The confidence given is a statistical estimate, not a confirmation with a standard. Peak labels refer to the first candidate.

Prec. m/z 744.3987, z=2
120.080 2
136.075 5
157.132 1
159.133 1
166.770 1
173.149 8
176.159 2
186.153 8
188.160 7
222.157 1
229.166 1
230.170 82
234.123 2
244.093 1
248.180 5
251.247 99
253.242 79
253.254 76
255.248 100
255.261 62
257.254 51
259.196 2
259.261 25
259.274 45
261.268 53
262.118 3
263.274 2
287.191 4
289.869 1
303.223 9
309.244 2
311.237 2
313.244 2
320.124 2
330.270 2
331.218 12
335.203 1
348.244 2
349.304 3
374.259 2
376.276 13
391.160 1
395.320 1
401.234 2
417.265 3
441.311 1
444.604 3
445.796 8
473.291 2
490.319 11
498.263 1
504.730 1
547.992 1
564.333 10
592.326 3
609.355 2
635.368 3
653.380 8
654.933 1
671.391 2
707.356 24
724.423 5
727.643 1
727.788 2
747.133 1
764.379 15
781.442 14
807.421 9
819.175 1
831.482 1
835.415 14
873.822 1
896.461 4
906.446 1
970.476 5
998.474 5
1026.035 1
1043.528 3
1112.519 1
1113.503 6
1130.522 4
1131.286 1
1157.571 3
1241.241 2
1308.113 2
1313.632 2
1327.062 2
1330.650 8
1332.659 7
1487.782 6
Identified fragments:
230.170	cleaved tag
707.356	b4+
764.379	b5+
781.442	y5+
835.415	b6+
376.276	y1+
331.218	b1+
490.319	y2+
564.333	a3+
807.421	a6+
303.223	a1+
653.380	y3+
1487.782	parent+
998.474	b7+
136.075	imm. Y
970.476	a7+
724.423	y4+
896.461	y6+
1043.528	y7+
417.265	a2+
1157.571	y8+
635.368	y3-H2O+
592.326	b3+
120.080	imm. F
473.291	y2-NH3+
1112.519	b8+
Likeliest peptide: [TMT6plex]-TNFDGAYNK[TMT6plex]
Match probability: 99%
Modified residues: a TMT 6/10/11-plex tag on the N-terminus and a TMT 6/10/11-plex tag on K9
Precursor error: +0.4 ppm
Bonds covered: 8 of 8
Measured neutral mass: 1486.783 Da

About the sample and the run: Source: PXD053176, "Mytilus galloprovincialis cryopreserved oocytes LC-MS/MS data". Sampled organism(s): Mytilus galloprovincialis. Sample details: material: oocytes; multiplexed conditions: seawater control, DMSO 1.5 M, ethylene glycol 1.5 M, each cryoprotectant with flash freezing or monitored slow freezing; fraction: 7. The protein sample was treated with trypsin for digestion. Source instrument: LTQ Orbitrap Elite.